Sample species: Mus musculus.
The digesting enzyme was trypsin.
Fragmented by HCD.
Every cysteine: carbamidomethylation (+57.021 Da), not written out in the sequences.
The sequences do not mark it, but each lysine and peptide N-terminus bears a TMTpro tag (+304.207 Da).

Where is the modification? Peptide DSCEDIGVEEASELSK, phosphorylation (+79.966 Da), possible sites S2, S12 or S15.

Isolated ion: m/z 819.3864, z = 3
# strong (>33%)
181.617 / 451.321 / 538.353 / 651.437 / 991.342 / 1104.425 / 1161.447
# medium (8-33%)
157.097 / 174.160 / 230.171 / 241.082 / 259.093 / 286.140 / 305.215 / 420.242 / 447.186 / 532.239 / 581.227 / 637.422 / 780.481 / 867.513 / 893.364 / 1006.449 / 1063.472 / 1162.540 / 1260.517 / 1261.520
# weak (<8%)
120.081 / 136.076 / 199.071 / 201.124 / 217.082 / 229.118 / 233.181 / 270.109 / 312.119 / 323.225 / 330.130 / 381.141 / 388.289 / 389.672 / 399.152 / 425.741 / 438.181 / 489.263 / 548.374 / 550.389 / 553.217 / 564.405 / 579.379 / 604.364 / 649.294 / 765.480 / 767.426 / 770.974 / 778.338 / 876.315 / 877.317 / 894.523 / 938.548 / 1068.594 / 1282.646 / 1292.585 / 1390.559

Putting the modification on S2 matches b5 at 991.342, b6 at 1104.425 and b7 at 1161.447; putting it on S12 does not. Modification at S2 explains y2 at 538.353, y3 at 651.437 and b5 at 991.342; modification at S15 does not. Site assignment: S2 (DS[+79.9663]CEDIGVEEASELSK).

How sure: 99%
Fragment ions: 157.097 [int(GV)] | 199.071 [int(SE-H2O)] | 201.124 [int(LS)] | 217.082 [int(SE)] | 229.118 [int(DI)] | 241.082 [int(EE-H2O)] | 259.093 [int(EE)] | 286.140 [int(DIG)] | 305.215 [whole tag] | 312.119 [int(EEA-H2O)] | 330.130 [int(EEA)] | 420.242 [b1] | 451.321 [y1] | 489.263 [b2-H3PO4] | 538.353 [y2] | 649.294 [b3-H3PO4] | 651.437 [y3] | 778.338 [b4-H3PO4] | 780.481 [y4] | 867.513 [y5] | 876.315 [b4] | 893.364 [b5-H3PO4] | 938.548 [y6] | 991.342 [b5] | 1006.449 [b6-H3PO4] | 1063.472 [b7-H3PO4] | 1104.425 [b6] | 1161.447 [b7] | 1162.540 [b8-H3PO4] | 1260.517 [b8] | 1261.520 [b8 isotope]